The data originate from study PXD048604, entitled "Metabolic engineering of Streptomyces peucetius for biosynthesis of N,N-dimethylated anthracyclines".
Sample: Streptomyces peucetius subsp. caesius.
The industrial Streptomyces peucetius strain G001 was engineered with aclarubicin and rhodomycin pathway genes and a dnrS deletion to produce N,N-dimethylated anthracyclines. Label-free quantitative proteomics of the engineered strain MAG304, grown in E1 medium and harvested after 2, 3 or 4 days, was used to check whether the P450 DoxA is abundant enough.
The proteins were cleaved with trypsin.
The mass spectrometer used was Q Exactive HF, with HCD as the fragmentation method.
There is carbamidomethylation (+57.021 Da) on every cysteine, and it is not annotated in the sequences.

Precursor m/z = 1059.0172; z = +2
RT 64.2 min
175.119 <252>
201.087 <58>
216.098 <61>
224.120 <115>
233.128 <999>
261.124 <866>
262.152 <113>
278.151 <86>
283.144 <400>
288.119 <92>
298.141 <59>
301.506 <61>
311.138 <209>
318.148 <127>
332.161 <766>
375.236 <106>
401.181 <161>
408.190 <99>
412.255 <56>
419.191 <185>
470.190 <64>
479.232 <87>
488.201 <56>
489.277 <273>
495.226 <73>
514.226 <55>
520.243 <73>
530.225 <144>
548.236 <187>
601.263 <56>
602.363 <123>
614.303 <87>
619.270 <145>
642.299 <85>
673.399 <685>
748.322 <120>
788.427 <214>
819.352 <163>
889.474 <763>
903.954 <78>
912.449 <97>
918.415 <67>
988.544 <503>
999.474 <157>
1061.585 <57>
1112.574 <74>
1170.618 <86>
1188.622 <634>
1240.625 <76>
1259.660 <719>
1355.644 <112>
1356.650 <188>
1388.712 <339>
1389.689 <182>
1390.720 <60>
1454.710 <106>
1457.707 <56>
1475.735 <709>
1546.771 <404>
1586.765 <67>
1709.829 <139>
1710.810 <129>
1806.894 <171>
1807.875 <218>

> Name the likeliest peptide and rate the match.
  FYPYASEAEAVTDALNLSR	very strong

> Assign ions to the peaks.
175.119,y1
262.152,y2
375.236,y3
489.277,y4
602.363,y5
673.399,y6
788.427,y7
889.474,y8
988.544,y9
1188.622,y11
1259.660,y12
1388.712,y13
1475.735,y14
1546.771,y15
1709.829,y16
1806.894,y17
903.954,y17++
311.138,b2
408.190,b3
642.299,b5
1170.618,y11-H2O
283.144,a2
201.087,int EA
233.128,int YP-CO
261.124,int YP
288.119,int ASE
332.161,int PYA
412.255,int ALNL
419.191,int PYAS
495.226,int YPYA
548.236,int PYASE
619.270,int PYASEA